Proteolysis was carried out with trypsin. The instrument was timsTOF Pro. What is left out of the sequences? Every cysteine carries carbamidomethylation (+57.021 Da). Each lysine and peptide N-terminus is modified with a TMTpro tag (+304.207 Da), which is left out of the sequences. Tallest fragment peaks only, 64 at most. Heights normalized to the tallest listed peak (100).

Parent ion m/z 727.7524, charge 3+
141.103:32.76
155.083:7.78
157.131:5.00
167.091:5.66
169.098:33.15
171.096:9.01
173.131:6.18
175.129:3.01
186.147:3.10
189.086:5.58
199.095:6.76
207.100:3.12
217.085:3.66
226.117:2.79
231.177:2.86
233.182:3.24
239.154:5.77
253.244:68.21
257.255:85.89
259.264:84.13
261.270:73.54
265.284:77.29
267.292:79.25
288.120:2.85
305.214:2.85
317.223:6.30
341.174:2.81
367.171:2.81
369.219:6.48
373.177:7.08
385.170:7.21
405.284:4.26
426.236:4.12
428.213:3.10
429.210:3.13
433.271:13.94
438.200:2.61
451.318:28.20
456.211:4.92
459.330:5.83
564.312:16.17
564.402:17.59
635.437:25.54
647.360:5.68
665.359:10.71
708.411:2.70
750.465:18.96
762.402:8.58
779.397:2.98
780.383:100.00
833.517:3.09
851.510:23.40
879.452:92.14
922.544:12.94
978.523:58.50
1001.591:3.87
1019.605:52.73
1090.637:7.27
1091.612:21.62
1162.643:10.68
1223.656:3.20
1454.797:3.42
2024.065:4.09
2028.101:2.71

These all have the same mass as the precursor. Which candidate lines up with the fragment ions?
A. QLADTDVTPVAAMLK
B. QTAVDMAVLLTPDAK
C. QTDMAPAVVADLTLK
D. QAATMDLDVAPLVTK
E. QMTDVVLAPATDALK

It's E: QMTDVVLAPATDALK. Matched b and y ions per candidate: 3 for A, 2 for B, 4 for C, 2 for D and 16 for E.

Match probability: 99%
Fragment annotation: 451.318 is y1, 564.402 is y2, 635.437 is y3, 750.465 is y4, 851.510 is y5, 922.544 is y6, 1019.605 is y7, 1090.637 is y8, 433.271 is b1, 564.312 is b2, 665.359 is b3, 780.383 is b4, 879.452 is b5, 978.523 is b6, 1091.612 is b7, 1162.643 is b8, 1001.591 is y7-H2O, 141.103 is int. AP-CO, 169.098 is int. AP, 288.120 is int. ATD, 385.170 is int. PATD, 305.214 is cleaved tag